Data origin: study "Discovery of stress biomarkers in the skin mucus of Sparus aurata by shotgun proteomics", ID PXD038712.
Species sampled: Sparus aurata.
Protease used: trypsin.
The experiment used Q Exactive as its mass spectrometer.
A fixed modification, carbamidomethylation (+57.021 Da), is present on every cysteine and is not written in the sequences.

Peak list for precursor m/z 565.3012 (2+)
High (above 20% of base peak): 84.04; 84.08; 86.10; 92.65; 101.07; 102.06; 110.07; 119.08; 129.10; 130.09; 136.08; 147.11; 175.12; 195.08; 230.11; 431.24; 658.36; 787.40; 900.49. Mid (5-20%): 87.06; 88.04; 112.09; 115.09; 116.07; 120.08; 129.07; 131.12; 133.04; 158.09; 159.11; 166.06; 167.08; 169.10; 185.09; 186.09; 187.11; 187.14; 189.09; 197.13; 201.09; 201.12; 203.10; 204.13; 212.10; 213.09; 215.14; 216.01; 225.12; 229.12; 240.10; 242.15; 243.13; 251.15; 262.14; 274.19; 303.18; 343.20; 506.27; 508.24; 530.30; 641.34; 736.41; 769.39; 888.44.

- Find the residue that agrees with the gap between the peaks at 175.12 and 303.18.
  The gap equals 128.06 and corresponds to glutamine (Q), which has a residue mass of 128.06.

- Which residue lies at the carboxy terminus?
  Residue: arginine (R).

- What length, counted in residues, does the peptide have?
  9 residues long.

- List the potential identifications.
  TQLEQVQQR [99%]

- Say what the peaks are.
  84.04 imm E-H2O; 86.10 imm L/I; 101.07 imm Q; 102.06 imm E; 112.09 imm R-NH3; 158.09 y1-NH3; 175.12 y1; 212.10 b2-H2O; 213.09 b2-NH3; 230.11 b2; 303.18 y2; 343.20 b3; 431.24 y3; 530.30 y4; 641.34 y5-NH3; 658.36 y5; 769.39 y6-H2O; 787.40 y6; 900.49 y7

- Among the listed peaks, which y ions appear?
  y1, y2, y3, y4, y5, y6 and y7.

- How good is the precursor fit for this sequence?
  Computed m/z 565.3016, giving -0.8 ppm error.

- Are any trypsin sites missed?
  Zero missed sites.